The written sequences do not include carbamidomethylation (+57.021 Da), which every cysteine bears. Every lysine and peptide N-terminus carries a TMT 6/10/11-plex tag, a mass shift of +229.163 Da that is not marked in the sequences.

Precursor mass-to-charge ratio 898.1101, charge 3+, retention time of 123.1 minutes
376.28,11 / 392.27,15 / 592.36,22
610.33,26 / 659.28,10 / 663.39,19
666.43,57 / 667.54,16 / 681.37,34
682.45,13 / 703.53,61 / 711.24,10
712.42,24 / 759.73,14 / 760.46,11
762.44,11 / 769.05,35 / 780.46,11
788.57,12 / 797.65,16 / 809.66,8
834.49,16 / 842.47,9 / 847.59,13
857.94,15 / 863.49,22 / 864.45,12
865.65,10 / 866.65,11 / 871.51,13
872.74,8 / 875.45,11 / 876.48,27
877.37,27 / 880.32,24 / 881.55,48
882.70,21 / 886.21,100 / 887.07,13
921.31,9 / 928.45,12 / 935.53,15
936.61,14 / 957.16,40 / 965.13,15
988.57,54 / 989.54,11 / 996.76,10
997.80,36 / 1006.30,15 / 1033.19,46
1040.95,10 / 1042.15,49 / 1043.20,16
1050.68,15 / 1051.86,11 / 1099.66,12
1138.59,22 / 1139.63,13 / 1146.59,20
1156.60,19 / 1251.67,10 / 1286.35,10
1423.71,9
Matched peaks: 703.53 (b13-H2O^2), 666.43 (b4), 769.05 (b14^2), 712.42 (b13^2 or y10-H2O^2), 1138.59 (y7-H2O), 1156.60 (y7), 667.54 (b4 13C), 834.49 (b6), 797.65 (b15^2), 935.53 (b7), 1050.68 (b8), 1139.63 (y7-H2O 13C), 1099.66 (y6), 788.57 (b15-H2O^2), 1051.86 (b8 13C), 376.28 (y1), 1251.67 (b11 or y8-H2O), 1423.71 (b13)
Sequences that fit:
* YDSAPATDGSGTALGWT[Phospho]VAWK (0.85)
Modifications: phosphorylation on T17
Theoretical neutral mass: 2691.2987 Da
Precursor mass error: +3.6 ppm
Share of listed intensity explained: 28%
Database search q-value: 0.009
Protein match: Streptavidin (P22629)
Protein positions: 84-104
Measured neutral mass: 2691.308 Da

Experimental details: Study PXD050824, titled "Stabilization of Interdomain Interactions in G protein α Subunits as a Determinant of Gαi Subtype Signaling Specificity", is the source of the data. Species sampled: Homo sapiens. Enzyme used for proteolysis: trypsin. Instrument: Orbitrap Fusion (fragmentation by CID). Fragment tolerance: 0.5 m/z.